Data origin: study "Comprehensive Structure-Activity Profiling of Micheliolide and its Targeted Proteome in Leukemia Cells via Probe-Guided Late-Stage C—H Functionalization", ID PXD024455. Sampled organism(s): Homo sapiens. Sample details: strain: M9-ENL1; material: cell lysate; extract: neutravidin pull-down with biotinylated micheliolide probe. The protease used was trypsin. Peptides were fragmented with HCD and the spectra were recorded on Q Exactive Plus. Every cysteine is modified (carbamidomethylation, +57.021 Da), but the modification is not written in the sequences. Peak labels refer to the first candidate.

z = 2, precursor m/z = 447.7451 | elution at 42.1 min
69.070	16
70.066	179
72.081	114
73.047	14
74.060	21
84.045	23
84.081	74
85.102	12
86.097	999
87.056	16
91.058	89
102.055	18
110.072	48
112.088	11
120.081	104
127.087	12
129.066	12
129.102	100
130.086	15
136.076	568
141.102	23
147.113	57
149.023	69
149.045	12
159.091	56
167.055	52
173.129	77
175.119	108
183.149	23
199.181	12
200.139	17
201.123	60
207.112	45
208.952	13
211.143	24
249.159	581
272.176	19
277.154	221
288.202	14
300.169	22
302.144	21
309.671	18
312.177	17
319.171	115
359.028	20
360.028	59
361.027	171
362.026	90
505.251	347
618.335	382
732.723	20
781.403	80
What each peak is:
86.097,Imm-L/I
249.159,a2
136.076,Imm-Y
618.335,y5
505.251,y4
277.154,b2
319.171,y3
175.119,y1
781.403,y6
159.091,Imm-W
300.169,internal IW
302.144,y3-NH3
272.176,internal IW-CO
309.671,y5(2+)
112.088,Imm-R-NH3
Sequence: LYIWSGR
Estimated confidence: 99%
Modified residues: none
Molecular formula: C43H63N11O10
Precursor error: -0.3 ppm
Cleavages seen: 5 of 6
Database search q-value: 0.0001
Order not shown by the fragments: S5-G6